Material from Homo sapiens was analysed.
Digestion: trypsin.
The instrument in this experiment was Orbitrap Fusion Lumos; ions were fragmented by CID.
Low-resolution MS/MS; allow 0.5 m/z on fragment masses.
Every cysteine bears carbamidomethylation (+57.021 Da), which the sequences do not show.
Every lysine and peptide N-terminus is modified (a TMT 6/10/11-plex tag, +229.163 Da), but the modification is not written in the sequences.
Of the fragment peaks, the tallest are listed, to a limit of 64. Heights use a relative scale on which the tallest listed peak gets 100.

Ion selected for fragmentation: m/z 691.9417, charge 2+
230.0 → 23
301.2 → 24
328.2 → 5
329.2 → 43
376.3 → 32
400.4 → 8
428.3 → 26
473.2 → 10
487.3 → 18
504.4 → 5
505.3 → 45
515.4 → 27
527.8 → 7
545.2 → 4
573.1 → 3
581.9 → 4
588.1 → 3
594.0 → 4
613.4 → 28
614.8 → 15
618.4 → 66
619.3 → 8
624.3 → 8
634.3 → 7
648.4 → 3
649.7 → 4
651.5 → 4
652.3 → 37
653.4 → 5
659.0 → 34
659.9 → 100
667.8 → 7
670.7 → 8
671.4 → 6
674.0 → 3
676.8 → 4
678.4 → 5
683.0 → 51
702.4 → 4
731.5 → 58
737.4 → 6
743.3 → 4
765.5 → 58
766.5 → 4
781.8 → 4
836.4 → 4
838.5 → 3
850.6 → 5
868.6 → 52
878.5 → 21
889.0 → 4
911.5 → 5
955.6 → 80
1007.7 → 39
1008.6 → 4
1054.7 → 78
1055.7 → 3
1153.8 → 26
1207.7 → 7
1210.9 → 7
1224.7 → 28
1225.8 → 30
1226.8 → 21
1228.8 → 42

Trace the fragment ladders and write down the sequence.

The precursor ion (m/z 691.9417, charge 2+) has a neutral mass of 1381.869 Da.

y ladder as read from the C-terminus, with water plus a proton (19.018) as the base:
y1 376.3: +357.3 = K(+229.16)
y2 505.3: +129.0 = E
y3 618.4: +113.1 = L/I
y4 731.5: +113.1 = L/I
y5 868.6: +137.1 = H
y6 955.6: +87.0 = S
y7 1054.7: +99.1 = V
What remains between the final y ion and the whole peptide (MH+)? 328.2 = V with the terminal +229.16

Series: b; read from: N-terminus; start: a proton (1.007):
b1 329.2: +328.2 = V with the terminal +229.16
b2 428.3: +99.1 = V
b3 515.4: +87.1 = S
b4 652.3: +136.9 = H
b5 765.5: +113.2 = L/I
b6 878.5: +113.0 = L/I
b7 1007.7: +129.2 = E
Last b ion to MH+ minus water: 357.2 = K(+229.16)

Calculated mass 1381.870 Da; matched peptide VVSHLIEK. The masses do not tell L from I, so that choice is not read from the ladders.

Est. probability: 99%
Marked peaks:
- a1, 301.2
- b1, 329.2
- y1, 376.3
- a2, 400.4
- b2, 428.3
- a3 or y2-H2O, 487.3
- y2, 505.3
- b3, 515.4
- y7(2+), 527.8
- y3, 618.4
- y3 isotope, 619.3
- b4-H2O, 634.3
- b4, 652.3
- b4 isotope, 653.4
- prec-H2O(2+), 683.0
- y4, 731.5
- b5, 765.5
- b5 isotope, 766.5
- y5, 868.6
- b6, 878.5
- y6, 955.6
- b7, 1007.7
- b7 isotope, 1008.6
- y7, 1054.7
- y7 isotope, 1055.7